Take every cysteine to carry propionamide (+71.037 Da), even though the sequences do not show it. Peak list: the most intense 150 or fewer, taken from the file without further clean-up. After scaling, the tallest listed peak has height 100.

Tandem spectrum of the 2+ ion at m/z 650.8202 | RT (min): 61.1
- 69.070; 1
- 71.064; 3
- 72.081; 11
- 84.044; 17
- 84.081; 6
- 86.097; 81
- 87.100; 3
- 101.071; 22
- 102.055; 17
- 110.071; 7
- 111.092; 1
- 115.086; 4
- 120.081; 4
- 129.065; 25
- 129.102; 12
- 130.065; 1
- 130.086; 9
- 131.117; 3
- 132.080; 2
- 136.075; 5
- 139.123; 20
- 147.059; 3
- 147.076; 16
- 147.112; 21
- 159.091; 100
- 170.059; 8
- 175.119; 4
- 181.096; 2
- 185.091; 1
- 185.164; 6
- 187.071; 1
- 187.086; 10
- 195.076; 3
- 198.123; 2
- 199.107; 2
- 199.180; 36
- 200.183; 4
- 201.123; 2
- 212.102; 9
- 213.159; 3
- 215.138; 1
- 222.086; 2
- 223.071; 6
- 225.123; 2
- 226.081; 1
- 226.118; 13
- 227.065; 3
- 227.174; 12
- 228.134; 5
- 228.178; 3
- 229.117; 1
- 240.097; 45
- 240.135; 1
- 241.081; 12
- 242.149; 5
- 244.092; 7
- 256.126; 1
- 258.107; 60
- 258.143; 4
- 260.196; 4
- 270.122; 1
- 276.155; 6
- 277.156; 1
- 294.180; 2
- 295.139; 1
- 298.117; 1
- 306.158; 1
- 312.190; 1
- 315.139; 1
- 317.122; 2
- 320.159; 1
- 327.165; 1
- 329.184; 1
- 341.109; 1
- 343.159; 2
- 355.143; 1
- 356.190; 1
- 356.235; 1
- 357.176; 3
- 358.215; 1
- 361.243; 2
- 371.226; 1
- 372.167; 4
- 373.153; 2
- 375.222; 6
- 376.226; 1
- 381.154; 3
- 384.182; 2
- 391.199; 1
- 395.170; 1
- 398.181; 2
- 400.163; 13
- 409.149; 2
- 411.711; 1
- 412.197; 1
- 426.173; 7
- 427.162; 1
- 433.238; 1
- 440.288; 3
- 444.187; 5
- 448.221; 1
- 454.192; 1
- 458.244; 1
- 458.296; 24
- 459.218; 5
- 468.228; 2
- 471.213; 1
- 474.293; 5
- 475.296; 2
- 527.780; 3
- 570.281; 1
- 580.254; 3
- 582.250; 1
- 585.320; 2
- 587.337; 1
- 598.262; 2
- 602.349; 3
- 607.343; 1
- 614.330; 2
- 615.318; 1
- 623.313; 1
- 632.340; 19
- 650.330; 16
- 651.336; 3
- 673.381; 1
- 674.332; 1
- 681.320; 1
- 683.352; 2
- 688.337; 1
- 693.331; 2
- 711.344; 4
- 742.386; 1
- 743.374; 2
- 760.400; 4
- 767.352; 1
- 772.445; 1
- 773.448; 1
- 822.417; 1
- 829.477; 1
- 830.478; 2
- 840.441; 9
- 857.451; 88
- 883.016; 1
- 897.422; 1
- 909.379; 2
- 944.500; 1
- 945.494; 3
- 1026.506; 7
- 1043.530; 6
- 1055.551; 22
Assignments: E-H2O immonium 84.044; K-NH3 immonium 84.081; L/I immonium 86.097; L/I immonium isotope 87.100; Q immonium 101.071; a1 102.055; y1-H2O 129.102; y1-NH3 130.086; y1 147.112; W immonium 159.091; int(PT-H2O) 181.096; int(PQ-CO) 198.123; int(PT) 199.107; int(TI) 215.138; int(PQ) 226.118; b2-H2O 240.097; b2-NH3 241.081; b2 258.107; y2 260.196; int(PTI-H2O) 294.180; int(PTI) 312.190; int(CPT-H2O) 355.143; y3 361.243; int(CPT) 373.153; int(PQC) 400.163; int(QWP) 412.197; b3-H2O 426.173; b3-NH3 427.162; y4-H2O 440.288; b3 444.187; y4 458.296; int(PQCPT) 598.262; y5-H2O 614.330; y5-NH3 615.318; y5 632.340; int(PQCPTI) 711.344; y6-H2O 742.386; y6-NH3 743.374; y6 760.400; y7 857.451; y8-NH3 1026.506; y8 1043.530
Best candidate: EQWPQCPTIK
Match confidence: 99%
Lower-ranked matches: none close
Mods: only the fixed ones
Elemental formula: C58H89N15O17S
Explained intensity: 62%
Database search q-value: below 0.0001
Protein match: Cathepsin B (CTSB, P07858)
Residues: 88-97
Organism: Homo sapiens
Neutral mass: 1299.626 Da
Residues whose order the peaks leave open: E1-Q2
Probable co-eluting peptide: ILQDGGLQVVEK (2+, m/z 649.87): b2 227.174; y2 276.155; y3 375.222; y4 474.293; y5 602.349; y8 829.477; y9 944.500

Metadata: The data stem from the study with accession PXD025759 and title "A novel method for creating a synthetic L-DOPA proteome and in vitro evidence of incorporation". The sample was prepared from Homo sapiens. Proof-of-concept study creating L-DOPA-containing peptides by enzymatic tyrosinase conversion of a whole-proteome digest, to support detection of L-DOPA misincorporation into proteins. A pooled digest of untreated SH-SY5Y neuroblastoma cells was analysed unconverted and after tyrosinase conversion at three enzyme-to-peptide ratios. Proteins were cut into peptides with trypsin. The data come from Q Exactive.